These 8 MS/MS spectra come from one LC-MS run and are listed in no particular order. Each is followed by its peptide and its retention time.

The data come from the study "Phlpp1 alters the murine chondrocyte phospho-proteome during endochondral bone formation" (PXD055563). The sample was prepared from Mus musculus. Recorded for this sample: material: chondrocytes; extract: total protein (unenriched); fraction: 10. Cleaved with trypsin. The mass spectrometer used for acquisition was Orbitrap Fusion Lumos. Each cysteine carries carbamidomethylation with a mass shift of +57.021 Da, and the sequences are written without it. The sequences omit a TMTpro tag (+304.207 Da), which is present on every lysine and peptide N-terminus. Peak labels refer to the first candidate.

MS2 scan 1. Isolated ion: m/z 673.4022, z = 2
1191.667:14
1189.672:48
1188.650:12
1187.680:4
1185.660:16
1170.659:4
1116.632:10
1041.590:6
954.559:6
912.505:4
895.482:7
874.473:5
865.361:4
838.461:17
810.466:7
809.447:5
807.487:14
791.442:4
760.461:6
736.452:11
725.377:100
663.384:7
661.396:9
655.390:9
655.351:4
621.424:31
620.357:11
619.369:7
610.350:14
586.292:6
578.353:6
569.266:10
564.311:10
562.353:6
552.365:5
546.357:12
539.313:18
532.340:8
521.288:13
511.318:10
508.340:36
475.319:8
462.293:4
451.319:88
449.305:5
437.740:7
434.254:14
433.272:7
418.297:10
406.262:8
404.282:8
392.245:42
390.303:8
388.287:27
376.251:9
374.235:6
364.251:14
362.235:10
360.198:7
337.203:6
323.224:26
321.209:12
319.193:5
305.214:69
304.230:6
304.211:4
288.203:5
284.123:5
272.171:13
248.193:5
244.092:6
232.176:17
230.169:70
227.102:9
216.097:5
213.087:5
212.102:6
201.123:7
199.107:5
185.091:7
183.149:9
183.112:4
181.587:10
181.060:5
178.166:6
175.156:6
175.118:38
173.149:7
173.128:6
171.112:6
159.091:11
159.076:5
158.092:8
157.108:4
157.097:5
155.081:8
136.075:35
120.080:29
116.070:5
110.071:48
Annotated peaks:
451.319  y1 +K
508.340  y2 +G
621.424  y3 +I
736.452  y4 +D
807.487  y5 +A
954.559  y6 +F
392.245  b1 +S
539.313  b2 +F
610.350  b3 +A
725.377  b4 +D
838.461  b5 +I
895.482  b6 +G
364.251  a1
511.318  a2
810.466  a5
120.080  immonium F
305.214  whole tag
Potential peptides:
  SFADIGK - confident
RT: 74.7 min

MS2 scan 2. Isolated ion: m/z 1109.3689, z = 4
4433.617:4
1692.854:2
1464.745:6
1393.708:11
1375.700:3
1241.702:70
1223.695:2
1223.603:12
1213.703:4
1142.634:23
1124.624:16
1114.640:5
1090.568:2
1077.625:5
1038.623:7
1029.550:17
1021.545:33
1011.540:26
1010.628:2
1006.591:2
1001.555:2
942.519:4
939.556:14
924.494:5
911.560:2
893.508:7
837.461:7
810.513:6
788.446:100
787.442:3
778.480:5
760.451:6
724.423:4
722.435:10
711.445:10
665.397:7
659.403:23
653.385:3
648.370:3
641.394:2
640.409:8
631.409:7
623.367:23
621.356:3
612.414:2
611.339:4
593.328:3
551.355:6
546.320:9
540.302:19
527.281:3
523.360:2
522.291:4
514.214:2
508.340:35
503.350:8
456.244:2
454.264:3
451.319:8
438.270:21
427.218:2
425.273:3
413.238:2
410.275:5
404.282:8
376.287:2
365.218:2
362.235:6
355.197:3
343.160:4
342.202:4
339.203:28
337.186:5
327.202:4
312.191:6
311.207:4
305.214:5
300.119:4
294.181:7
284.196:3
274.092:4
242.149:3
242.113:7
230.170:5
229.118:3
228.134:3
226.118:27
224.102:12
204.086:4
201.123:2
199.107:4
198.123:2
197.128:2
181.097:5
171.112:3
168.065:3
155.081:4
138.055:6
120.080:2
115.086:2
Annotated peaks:
451.319  y1 +K
508.340  y2 +G
623.367  y3 +D
312.191  y3 2+
722.435  y4 +V
837.461  y5 +D
924.494  y6 +S
1021.545  y7 +P
1223.603  y9 +DS
1393.708  y11 +GL
1464.745  y12 +A
1692.854  y14 +DI
362.235  b1 +G
546.320  b3 +PS
659.403  b4 +I
788.446  b5 +E
942.519  b7 +PG
1029.550  b8 +S
1142.634  b9 +I
1241.702  b10 +V
1090.568  y8-H2O
1375.700  y11-H2O
641.394  b4-H2O
1011.540  b8-H2O
1124.624  b9-H2O
1223.695  b10-H2O
631.409  a4
760.451  a5
1001.555  a8
1114.640  a9
1213.703  a10
155.081  PG internal
171.112  GL internal
181.097  PT-H2O internal
197.128  VP internal
198.123  PQ-CO internal
199.107  PT internal
201.123  SI internal
224.102  PGS-H2O internal
226.118  PQ internal
228.134  LN internal
229.118  ID internal
242.113  PGS internal
242.149  QI internal
300.119  DSP internal
327.202  VLN internal
339.203  PQI internal
342.202  IDL internal
343.160  NID internal
355.197  PGSI internal
413.238  IDLA internal
425.273  PTIL internal
427.218  PSIE internal
438.270  IVPQ internal
454.264  PGSIV internal
456.244  LNID internal
514.214  PSDVD internal
540.302  PTILD internal
551.355  PQIVL internal
653.385  PTILDI internal
665.397  PQIVLN internal
305.214  whole tag
Potential peptides:
  GPSIEPGSIVPQIVLNIDLAPTILDIAGLDSPSDVDGK - confident
RT: 133.7 min

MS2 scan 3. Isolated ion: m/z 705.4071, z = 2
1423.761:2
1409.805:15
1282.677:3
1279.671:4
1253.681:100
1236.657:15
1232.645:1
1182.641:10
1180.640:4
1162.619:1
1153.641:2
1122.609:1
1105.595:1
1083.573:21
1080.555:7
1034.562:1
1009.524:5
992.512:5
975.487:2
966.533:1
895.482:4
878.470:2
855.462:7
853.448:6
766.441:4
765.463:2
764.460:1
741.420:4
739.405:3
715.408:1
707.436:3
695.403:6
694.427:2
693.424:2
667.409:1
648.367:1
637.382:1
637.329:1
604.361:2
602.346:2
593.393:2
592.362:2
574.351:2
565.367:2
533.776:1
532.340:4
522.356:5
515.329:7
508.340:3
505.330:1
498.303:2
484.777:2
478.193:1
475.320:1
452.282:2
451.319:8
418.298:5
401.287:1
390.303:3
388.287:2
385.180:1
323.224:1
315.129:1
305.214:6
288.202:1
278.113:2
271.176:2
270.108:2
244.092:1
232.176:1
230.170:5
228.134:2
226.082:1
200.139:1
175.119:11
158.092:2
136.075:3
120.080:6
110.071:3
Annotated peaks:
175.119  y1 +R
288.202  y2 +L
401.287  y3 +L
515.329  y4 +N
715.408  y6 +AE
878.470  y7 +Y
992.512  y8 +N
418.298  b1 +L
532.340  b2 +N
695.403  b3 +Y
766.441  b4 +A
895.482  b5 +E
1009.524  b6 +N
1122.609  b7 +L
158.092  y1-NH3
271.176  y2-NH3
498.303  y4-NH3
975.487  y8-NH3
390.303  a1
667.409  a3
1409.805  parent
315.129  AEN internal
478.193  NYAE internal
136.075  immonium Y
305.214  whole tag
Potential peptides:
  LNYAENLLR - confident
RT: 94.0 min

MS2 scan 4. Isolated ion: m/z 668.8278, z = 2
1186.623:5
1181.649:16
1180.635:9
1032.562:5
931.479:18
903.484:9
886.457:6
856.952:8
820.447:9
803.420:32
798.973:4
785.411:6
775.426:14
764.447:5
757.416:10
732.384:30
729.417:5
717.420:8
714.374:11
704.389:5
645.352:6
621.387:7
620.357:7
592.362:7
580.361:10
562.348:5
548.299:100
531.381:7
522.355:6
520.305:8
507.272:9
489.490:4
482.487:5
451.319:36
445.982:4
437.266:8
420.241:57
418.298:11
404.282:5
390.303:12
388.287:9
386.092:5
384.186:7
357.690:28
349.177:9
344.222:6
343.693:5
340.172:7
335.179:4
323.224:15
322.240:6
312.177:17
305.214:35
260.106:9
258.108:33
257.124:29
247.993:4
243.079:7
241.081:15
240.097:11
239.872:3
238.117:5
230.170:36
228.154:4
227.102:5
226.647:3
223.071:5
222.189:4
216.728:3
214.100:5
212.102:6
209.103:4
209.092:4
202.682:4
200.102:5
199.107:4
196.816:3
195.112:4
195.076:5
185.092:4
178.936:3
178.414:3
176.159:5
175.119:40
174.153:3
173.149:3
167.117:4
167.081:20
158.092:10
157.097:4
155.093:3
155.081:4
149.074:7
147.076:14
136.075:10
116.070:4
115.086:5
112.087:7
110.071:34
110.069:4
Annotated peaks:
147.076  y1 +Q
420.241  b1 +D
548.299  b2 +Q
645.352  b3 +P
732.384  b4 +S
803.420  b5 +A
931.479  b6 +Q
257.124  y2-H2O
258.108  y2-NH3
714.374  b4-H2O
785.411  b5-H2O
520.305  a2
704.389  a4
775.426  a5
903.484  a6
384.186  QPSA internal
305.214  whole tag
Potential peptides:
  DQPSAQMQQ - confident
RT: 36.7 min

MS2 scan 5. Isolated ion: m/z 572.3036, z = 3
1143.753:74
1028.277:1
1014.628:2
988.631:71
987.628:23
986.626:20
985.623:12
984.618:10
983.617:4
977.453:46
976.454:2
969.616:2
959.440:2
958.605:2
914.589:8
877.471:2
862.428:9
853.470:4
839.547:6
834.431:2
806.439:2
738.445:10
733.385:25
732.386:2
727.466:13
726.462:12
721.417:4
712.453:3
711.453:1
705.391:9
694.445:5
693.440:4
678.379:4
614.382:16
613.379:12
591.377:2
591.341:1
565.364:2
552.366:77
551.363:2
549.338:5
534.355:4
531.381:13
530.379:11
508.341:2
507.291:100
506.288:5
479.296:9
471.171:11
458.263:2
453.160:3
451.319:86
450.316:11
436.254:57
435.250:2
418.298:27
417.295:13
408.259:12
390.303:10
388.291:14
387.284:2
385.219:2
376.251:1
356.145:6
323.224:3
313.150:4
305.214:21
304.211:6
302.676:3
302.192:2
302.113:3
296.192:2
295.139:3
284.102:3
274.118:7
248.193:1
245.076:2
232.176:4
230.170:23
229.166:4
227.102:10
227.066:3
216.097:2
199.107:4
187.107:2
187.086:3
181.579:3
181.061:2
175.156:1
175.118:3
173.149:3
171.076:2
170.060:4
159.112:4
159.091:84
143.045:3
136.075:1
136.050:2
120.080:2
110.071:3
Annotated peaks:
451.319  y1 +K
552.366  y2 +T
738.445  y3 +W
853.470  y4 +D
436.254  b1 +M
507.291  b2 +A
733.385  b4 +PE
862.428  b5 +E
977.453  b6 +D
534.355  y2-H2O
721.417  y3-NH3
959.440  b6-H2O
408.259  a1
479.296  a2
705.391  a4
834.431  a5
199.107  PE-CO internal
227.066  ED-H2O internal
227.102  PE internal
245.076  ED internal
274.118  DW-CO internal
302.113  DW internal
356.145  PEE internal
471.171  PEED internal
159.091  immonium W
305.214  whole tag
Potential peptides:
  MAPEEDWTK - confident
RT: 74.8 min

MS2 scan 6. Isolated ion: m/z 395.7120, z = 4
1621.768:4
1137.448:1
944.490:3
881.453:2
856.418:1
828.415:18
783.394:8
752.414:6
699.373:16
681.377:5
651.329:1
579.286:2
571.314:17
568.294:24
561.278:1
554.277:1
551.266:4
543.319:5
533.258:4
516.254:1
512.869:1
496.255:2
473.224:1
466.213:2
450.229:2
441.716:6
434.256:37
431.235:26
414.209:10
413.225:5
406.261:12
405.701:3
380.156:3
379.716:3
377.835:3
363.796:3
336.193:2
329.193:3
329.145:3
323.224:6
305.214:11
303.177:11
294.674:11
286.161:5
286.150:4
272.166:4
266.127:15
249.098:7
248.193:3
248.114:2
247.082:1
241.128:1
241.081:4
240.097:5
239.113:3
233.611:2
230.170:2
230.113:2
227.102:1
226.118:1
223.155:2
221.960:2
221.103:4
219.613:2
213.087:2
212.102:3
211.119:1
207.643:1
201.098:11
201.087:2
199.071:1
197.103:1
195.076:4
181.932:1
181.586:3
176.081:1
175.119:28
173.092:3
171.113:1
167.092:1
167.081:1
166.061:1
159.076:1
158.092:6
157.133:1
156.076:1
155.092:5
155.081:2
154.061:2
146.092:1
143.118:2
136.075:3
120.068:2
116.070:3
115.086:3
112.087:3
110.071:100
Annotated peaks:
175.119  y1 +R
303.177  y2 +Q
431.235  y3 +Q
568.294  y4 +H
681.377  y5 +L
752.414  y6 +A
881.453  y7 +E
434.256  b1 +E
571.314  b2 +H
286.161  b2 2+
699.373  b3 +Q
828.415  b4 +E
450.229  b5 2+ +A
158.092  y1-NH3
286.150  y2-NH3
413.225  y3-H2O
414.209  y3-NH3
551.266  y4-NH3
496.255  y8-H2O 2+
405.701  b4-H2O 2+
441.716  b5-NH3 2+
406.261  a1
543.319  a2
173.092  EA-CO internal
201.087  EA internal
329.145  QEA internal
110.071  immonium H
112.087  immonium R-NH3
305.214  whole tag
Potential peptides:
  EHQEALHQQR - confident
RT: 16.1 min

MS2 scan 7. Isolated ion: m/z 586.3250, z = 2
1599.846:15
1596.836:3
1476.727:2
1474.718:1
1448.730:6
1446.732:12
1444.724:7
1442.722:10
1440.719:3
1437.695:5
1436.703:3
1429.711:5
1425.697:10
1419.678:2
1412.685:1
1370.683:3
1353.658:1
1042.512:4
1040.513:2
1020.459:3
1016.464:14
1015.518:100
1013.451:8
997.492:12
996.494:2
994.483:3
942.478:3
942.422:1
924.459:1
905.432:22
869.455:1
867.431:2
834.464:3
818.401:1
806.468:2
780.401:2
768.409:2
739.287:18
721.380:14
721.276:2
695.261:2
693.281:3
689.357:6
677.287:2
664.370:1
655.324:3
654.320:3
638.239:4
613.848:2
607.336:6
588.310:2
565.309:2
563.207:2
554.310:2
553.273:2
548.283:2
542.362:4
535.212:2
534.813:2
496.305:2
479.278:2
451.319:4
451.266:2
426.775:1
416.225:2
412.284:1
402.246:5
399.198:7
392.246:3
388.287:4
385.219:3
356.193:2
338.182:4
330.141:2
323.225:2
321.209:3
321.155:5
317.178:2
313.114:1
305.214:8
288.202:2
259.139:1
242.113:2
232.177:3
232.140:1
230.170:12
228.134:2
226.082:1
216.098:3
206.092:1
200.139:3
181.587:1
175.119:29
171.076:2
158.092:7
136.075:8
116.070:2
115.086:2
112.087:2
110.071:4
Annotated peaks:
175.119  y1 +R
338.182  y2 +Y
451.266  y3 +L
565.309  y4 +N
780.401  y6 +SQ
392.246  b1 +S
479.278  b2 +S
607.336  b3 +Q
721.380  b4 +N
834.464  b5 +L
158.092  y1-NH3
321.155  y2-NH3
548.283  y4-NH3
806.468  a5
112.087  immonium R-NH3
136.075  immonium Y
305.214  whole tag
Potential peptides:
  SSQNLYR - confident
RT: 36.1 min

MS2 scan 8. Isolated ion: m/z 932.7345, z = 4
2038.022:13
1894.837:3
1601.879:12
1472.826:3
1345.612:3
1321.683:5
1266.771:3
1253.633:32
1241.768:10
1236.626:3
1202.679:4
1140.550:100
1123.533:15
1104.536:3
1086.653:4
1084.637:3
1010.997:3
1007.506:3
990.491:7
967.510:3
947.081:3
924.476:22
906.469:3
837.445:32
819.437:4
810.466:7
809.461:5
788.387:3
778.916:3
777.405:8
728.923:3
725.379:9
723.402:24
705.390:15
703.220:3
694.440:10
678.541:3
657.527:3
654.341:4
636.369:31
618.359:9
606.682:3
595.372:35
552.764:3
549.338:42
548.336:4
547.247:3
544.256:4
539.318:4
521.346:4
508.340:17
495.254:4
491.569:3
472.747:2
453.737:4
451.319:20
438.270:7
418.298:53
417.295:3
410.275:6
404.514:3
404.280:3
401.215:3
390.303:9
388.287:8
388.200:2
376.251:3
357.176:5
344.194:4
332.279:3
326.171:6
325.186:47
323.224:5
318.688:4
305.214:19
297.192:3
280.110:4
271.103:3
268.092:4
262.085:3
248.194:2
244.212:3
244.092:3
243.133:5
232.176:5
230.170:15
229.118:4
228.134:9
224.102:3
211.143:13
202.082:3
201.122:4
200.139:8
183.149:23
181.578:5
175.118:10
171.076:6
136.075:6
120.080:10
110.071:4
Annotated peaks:
451.319  y1 +K
508.340  y2 +G
595.372  y3 +S
694.440  y4 +V
809.461  y5 +D
1241.768  y6 +K
1601.879  y9 +MND
2038.022  y12 +ECF
418.298  b1 +L
549.338  b2 +M
636.369  b3 +S
723.402  b4 +S
837.445  b5 +N
924.476  b6 +S
1140.550  b8 +TD
1253.633  b9 +L
1010.997  y12-NH3 2+
618.359  b3-H2O
705.390  b4-H2O
819.437  b5-H2O
906.469  b6-H2O
1007.506  b7-H2O
1123.533  b8-NH3
390.303  a1
521.346  a2
183.149  LP-CO internal
200.139  LN-CO internal
201.122  DL-CO internal
202.082  SN internal
211.143  LP internal
228.134  LN internal
229.118  DL internal
243.133  IE internal
325.186  PLN internal
326.171  DLP internal
357.176  NIE internal
438.270  LPLN internal
548.336  DK internal
777.405  NDKD internal
120.080  immonium F
305.214  whole tag
Potential peptides:
  LMSSNSTDLPLNIECFMNDKDVSGK - confident
RT: 115.0 min